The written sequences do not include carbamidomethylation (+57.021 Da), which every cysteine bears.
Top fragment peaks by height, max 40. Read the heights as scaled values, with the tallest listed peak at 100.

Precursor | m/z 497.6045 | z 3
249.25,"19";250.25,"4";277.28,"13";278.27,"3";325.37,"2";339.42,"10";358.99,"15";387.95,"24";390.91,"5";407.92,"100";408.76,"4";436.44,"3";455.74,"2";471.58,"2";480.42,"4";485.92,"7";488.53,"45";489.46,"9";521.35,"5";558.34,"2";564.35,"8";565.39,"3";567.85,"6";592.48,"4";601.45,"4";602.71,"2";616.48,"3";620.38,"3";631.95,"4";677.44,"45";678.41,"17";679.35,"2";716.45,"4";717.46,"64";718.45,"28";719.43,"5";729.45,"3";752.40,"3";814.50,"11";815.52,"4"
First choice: RPYFLPPVAESSK
Estimated confidence: 0.90
Also possible: none in contention
Chemical formula: C70H107N17O19 | Precursor error: -0.8 ppm | Explained intensity: 65% | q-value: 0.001 | Observed mass: 1489.792 Da | Residues the ladder does not order: R1-F4, A9-K13
Assigned peaks:
y6: 620.38
y7: 717.46
y8: 814.50
y8++: 407.92
b4: 564.35
b5: 677.44
b5++: 339.42
b6++: 387.95
b7++: 436.44
b8++: 485.92
b4 iso1: 565.39
b5 iso1: 678.41
y7 iso1: 718.45
y8 iso1: 815.52

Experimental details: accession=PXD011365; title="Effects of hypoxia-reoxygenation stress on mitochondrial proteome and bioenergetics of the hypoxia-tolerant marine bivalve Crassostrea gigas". Source organism: Magallana gigas. Sample conditions: material: gill mitochondria; extract: phosphoprotein-enriched mitochondrial proteins. Proteins were proteolysed with trypsin. Fragments were measured at unit resolution, so match them within 0.5 m/z.